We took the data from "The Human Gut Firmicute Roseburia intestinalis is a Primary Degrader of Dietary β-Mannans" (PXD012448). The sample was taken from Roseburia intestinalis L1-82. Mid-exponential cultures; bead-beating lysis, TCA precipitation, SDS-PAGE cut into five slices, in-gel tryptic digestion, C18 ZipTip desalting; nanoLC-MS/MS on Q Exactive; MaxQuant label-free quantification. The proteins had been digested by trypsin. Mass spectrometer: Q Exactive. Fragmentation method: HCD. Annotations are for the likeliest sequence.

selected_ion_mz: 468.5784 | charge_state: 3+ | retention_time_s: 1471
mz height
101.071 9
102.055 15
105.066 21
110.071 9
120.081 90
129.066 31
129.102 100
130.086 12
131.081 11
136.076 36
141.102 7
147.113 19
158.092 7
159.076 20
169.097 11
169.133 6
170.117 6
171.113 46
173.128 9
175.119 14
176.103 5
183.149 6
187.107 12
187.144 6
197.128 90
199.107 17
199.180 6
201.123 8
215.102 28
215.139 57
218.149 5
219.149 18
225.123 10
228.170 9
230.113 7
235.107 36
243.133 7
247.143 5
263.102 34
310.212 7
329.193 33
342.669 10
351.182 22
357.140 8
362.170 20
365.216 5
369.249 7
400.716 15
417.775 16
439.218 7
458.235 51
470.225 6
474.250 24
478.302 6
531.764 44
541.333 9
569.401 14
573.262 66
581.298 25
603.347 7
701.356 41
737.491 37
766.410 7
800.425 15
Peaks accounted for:
175.119  y1
329.193  y3
458.235  y4
573.262  y5
701.356  y6
351.182  y6 2+
800.425  y7
400.716  y7 2+
474.250  y8 2+
531.764  y9 2+
581.298  y10 2+
243.133  b2
158.092  y1-NH3
342.669  y6-NH3 2+
225.123  b2-H2O
439.218  b4-H2O
102.055  a1
215.139  a2
187.107  internal VD-CO
215.102  internal VD
219.149  internal FV-CO
228.170  internal VK
235.107  internal DF-CO
247.143  internal FV
263.102  internal DF
362.170  internal VDF
120.081  immonium F
Ranking:
1. EIVDFVKDEGPR | 99%
Mods: none | Elemental formula: C62H98N16O21 | Calculated monoisotopic mass: 1402.7092 Da | Error: +2.9 ppm | Matched intensity: 53% | Measured neutral mass: 1402.713 Da | Stretches of unproven order: E1-I2, G10-P11